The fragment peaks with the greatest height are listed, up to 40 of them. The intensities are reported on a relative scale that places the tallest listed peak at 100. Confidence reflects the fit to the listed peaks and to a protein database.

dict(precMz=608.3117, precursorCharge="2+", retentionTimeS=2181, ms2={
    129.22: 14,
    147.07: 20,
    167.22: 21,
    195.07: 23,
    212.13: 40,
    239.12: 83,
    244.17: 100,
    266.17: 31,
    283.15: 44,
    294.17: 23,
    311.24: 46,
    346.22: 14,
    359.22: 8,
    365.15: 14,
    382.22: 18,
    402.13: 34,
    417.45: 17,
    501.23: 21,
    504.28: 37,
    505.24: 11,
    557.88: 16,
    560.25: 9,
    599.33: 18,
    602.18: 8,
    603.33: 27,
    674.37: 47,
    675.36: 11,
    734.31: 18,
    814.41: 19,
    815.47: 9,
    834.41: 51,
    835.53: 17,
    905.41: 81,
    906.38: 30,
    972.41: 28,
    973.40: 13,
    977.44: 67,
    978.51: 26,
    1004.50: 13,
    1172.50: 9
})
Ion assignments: 147.07 (y1 +K), 346.22 (y3 +AQ), 504.28 (y5 +SA), 603.33 (y6 +V), 674.37 (y7 +A), 834.41 (y8 +C(cam)), 905.41 (y9 +A), 1004.50 (y10 +V), 212.13 (b2 +(+26)-QG), 311.24 (b3 +V), 382.22 (b4 +A), 195.07 (b2-NH3), 294.17 (b3-NH3), 365.15 (b4-NH3), 283.15 (a3), 599.33 (p-H2O^2), 505.24 (y5 isotope), 675.36 (y7 isotope), 835.53 (y8 isotope), 906.38 (y9 isotope)
Putative IDs: {"(+26)-QGVAC(cam)AVSAAQK": "probable, 85%"}
Mods: an acetaldehyde adduct on the N-terminus and carbamidomethylation on C5
Theoretical neutral mass: 1214.6078 Da
Error: +0.9 ppm
Matched intensity: 51%
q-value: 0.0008
From protein: Large ribosomal subunit protein uL6 (rpl9, Q6DRM3)
Position in protein: 130-141
Taxon: Danio rerio
Precursor neutral mass: 1214.609 Da
Order not shown by the fragments: Q1-G2, S8-A9, A10-Q11

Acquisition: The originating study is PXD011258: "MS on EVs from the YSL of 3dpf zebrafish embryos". The material is from Danio rerio. The sample: material: extracellular vesicles. The peptides come from proteins digested with trypsin. The measurements used LTQ Orbitrap as the mass spectrometer and HCD for fragmentation. Expect fragment mass errors of up to 0.5 m/z.